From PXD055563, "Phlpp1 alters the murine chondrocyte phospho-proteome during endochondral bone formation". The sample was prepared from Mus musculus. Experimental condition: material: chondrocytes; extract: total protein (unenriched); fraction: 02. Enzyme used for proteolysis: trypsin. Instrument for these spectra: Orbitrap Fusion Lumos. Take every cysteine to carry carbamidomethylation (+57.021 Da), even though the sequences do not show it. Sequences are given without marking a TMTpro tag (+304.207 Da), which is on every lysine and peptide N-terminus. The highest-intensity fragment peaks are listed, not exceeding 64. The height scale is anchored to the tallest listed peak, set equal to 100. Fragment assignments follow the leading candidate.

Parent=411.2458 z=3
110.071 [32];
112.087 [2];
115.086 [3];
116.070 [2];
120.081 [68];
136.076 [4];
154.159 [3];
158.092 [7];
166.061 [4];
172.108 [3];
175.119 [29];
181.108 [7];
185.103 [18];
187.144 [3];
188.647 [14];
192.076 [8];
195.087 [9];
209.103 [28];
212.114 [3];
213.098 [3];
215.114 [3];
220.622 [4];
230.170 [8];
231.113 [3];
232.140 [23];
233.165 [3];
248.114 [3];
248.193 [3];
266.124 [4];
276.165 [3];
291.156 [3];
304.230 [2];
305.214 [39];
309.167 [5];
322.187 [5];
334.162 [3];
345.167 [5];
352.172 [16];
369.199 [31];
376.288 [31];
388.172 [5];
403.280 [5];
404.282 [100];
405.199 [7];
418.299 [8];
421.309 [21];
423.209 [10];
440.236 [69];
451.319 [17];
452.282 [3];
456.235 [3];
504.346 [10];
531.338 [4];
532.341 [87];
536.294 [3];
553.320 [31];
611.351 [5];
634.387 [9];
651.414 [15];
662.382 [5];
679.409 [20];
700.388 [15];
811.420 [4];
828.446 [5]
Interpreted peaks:
175.119 y1+
232.140 y2+
369.199 y3+
185.103 y3++
440.236 y4+
220.622 y4++
553.320 y5+
700.388 y6+
828.446 y7+
404.282 b1+
532.341 b2+
679.409 b3+
158.092 y1-NH3+
215.114 y2-NH3+
352.172 y3-NH3+
423.209 y4-NH3+
536.294 y5-NH3+
811.420 y7-NH3+
662.382 b3-NH3+
376.288 a1+
504.346 a2+
651.414 a3+
181.108 int(AH-CO)
195.087 int(HG)
209.103 int(AH)
266.124 int(AHG)
322.187 int(LAH)
110.071 immonium H
112.087 immonium R-NH3
120.081 immonium F
305.214 whole tag
Likeliest peptide: VQFLAHGR - very high, 99%
PTMs: only the fixed ones
Intensity explained: 81%
Cleavages seen: 7 of 7
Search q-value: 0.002
Source protein: Myeloid-associated differentiation marker (Myadm, O35682)
Protein's organism: Mus musculus
Specificity: one end was not made by the enzyme